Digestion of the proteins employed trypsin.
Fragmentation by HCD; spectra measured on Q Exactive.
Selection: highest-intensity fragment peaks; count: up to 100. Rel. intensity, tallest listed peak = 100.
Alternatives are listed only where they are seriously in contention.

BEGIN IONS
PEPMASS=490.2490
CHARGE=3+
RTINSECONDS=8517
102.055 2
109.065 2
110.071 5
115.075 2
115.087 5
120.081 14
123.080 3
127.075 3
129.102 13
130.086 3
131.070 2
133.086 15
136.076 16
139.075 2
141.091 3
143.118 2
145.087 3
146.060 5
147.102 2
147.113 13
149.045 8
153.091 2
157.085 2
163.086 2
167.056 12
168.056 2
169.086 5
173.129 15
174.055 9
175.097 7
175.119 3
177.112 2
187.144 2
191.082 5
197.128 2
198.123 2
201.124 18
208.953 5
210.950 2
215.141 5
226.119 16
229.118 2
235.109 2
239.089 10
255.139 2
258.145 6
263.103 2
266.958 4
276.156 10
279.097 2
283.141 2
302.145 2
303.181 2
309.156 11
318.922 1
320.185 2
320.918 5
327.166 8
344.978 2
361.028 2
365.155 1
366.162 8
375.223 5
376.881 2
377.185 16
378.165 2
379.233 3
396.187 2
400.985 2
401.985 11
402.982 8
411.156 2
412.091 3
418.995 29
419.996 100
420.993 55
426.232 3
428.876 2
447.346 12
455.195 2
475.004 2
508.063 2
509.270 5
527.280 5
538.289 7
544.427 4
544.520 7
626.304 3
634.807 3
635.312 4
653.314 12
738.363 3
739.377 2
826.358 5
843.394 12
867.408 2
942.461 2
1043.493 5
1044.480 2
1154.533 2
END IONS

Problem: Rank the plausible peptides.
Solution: ISPQTVW(+3.99)DYVEK
Conf.: fairly confident, 90%
Also possible: none

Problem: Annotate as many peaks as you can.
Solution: imm. E = 102.055, y1-18 = 129.102, y1-17 = 130.086, imm. Y = 136.076, y1 = 147.113, a2 = 173.129, b2 = 201.124, y2-18 = 258.145, y2 = 276.156, y5^2 = 327.166, y3 = 375.223, internal DYV = 378.165, b4 = 426.232, b5-18 = 509.270, b5 = 527.280, y4 = 538.289, y10-17^2 = 626.304, y10^2 = 634.807, y5-18 = 635.312, y5 = 653.314, y6-17 = 826.358, y6 = 843.394, y7 = 942.461, y8 = 1043.493, y9-17 = 1154.533

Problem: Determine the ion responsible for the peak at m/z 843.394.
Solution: mz=843.394; ion=y6; description=the last 6 residues (WDYVEK), charge 1+

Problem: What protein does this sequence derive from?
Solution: PHD finger protein 3 (PHF3, Q92576), residues 1249 to 1260.